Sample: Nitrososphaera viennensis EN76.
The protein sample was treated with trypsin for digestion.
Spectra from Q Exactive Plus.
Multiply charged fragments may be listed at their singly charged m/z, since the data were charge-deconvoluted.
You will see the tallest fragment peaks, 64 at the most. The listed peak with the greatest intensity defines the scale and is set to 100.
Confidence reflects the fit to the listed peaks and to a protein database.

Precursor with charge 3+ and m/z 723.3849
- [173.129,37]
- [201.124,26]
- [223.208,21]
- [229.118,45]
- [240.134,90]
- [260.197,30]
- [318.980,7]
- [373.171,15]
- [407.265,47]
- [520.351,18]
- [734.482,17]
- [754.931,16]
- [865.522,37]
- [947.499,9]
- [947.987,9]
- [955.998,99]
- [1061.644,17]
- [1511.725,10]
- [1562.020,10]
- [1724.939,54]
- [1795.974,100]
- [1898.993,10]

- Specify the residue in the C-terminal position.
  Lysine, symbol K.

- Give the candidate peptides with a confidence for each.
  GSLDASEYRQPVMTLLFLK, probability 99%

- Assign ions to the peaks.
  {"1795.974": "y15", "955.998": "y16^2", "240.134": "b3-H2O", "1724.939": "y14", "407.265": "y3", "229.118": "int LD", "865.522": "y7", "173.129": "int SL-CO", "260.197": "y2", "201.124": "int SL", "520.351": "y4", "734.482": "y6", "1061.644": "y9", "754.931": "y12^2", "373.171": "b4", "947.499": "y16-NH3^2"}

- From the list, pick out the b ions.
  b4.

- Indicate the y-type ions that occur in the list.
  y2, y3, y4, y6, y7, y9, y12, y14, y15 and y16.

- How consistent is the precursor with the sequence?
  That is an error of -0.9 ppm, since the calculated m/z is 723.3855.

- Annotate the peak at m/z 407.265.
  m/z 407.265 corresponds to y3, i.e. the last 3 residues (FLK), charge 1+.